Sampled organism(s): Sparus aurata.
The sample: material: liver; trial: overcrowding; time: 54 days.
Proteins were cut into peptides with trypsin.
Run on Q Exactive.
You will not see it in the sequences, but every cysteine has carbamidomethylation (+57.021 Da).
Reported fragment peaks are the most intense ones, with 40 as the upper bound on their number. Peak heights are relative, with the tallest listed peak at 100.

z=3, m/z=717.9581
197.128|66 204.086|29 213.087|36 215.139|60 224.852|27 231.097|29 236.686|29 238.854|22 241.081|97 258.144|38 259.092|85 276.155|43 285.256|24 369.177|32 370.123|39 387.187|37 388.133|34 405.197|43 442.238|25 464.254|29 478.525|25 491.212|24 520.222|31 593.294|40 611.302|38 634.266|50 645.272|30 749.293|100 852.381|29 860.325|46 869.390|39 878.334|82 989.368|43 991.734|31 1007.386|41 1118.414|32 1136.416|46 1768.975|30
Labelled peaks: y6 at 749.293, int(EE-H2O) at 241.081, int(EE) at 259.092, y7 at 878.334, a2 at 215.139, y5 at 634.266, y7-H2O at 860.325, y9 at 1136.416, y2 at 276.155, y3 at 405.197, y8-H2O at 989.368, y8 at 1007.386, b7-H2O at 869.390, int(EEE-H2O) at 370.123, b5-H2O at 611.302, y2-H2O at 258.144, y3-H2O at 387.187, int(EEE) at 388.133, y9-H2O at 1118.414, y4 at 520.222, int(EE-CO) at 231.097
Proposed peptides:
1) EIKEEEEEEEEDNDEEK, probability 0.99
Modifications: none
Theoretical neutral mass: 2150.8499 Da
Backbone bonds with an ion: 8 of 16
Residues whose order the peaks leave open: E1-E8, E16-K17